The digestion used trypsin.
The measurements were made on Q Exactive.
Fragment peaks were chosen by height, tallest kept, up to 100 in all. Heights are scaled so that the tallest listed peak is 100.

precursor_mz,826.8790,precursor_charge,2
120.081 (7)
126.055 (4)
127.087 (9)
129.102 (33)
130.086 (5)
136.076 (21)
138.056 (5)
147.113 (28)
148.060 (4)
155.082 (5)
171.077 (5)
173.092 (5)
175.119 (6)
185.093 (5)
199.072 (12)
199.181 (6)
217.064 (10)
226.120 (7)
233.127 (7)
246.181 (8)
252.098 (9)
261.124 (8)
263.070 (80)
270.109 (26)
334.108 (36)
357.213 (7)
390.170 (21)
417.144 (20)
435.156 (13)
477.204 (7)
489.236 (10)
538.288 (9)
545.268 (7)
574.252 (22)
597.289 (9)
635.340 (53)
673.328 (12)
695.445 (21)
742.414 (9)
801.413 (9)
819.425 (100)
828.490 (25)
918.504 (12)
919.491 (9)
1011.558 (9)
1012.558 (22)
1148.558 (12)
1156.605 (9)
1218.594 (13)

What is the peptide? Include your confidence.
M(+15.99)DATANDVPSPYEVK (prob. 99%)

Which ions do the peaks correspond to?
{"y1-H2O": 129.102, "y1-NH3": 130.086, "immonium Y": 136.076, "y1": 147.113, "internal-AT-H2O": 155.082, "internal-AT": 173.092, "internal-PS": 185.093, "b2-CH4SO": 199.072, "internal-PY-CO": 233.127, "y2": 246.181, "internal-PY": 261.124, "b2": 263.070, "b3-CH4SO": 270.109, "b3": 334.108, "y3-H2O": 357.213, "internal-PYE": 390.170, "b4-H2O": 417.144, "b4": 435.156, "internal-PYEV": 489.236, "y4": 538.288, "internal-PSPYE": 574.252, "y5": 635.340, "y7-H2O": 801.413, "y7": 819.425, "y8": 918.504, "y11": 1218.594}

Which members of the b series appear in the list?
b2, b3 and b4.

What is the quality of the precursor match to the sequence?
The calculated m/z equals 826.8773; accordingly, the error equals +2.1 ppm.

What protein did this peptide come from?
Protein disulfide-isomerase A3 (Pdia3, P27773), residues 434 to 448.

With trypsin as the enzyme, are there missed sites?
Zero missed sites.